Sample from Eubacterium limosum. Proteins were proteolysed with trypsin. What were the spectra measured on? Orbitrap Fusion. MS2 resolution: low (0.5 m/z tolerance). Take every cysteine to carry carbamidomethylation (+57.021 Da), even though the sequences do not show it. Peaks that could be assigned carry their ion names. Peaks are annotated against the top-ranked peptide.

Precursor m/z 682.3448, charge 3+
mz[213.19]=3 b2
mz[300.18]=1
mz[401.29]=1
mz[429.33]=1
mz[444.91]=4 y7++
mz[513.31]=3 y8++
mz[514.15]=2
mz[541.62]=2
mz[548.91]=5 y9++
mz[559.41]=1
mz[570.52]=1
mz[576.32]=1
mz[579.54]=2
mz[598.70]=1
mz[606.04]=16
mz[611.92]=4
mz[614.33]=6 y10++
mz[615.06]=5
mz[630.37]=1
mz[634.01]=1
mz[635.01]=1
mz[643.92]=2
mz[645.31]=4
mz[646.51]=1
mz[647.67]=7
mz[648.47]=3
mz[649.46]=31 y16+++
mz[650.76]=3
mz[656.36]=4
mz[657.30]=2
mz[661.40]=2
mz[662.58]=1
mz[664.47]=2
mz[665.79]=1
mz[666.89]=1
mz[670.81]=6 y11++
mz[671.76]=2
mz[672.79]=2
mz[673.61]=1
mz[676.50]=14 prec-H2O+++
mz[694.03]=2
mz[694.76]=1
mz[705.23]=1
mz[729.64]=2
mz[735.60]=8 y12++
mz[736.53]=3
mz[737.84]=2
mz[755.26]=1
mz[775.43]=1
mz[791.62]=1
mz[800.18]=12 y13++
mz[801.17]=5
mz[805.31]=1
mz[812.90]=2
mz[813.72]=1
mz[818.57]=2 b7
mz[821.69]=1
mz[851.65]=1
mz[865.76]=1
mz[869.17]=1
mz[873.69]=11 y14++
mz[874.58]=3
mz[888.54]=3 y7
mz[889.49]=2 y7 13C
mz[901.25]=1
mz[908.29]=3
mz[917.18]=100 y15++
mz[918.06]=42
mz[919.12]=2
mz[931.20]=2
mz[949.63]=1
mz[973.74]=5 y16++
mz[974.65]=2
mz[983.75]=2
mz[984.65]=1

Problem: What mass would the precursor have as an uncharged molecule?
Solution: Using (m/z − 1.00728) × 3, the mass is 2044.013 Da.

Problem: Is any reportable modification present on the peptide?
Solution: No.

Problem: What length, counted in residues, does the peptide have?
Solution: It has 17 residues.

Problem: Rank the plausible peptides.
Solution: VLSFEEIMAHPIICTER
Confidence in the match: almost certain, 99%

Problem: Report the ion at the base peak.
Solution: At m/z 917.18: y15++, corresponding to the last 15 residues (SFEEIMAHPIICTER), charge 2+.

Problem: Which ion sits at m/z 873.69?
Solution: m/z 873.69 is y14++: the last 14 residues (FEEIMAHPIICTER), charge 2+.

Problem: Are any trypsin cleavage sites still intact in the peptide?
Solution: None.

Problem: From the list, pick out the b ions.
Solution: b2 and b7.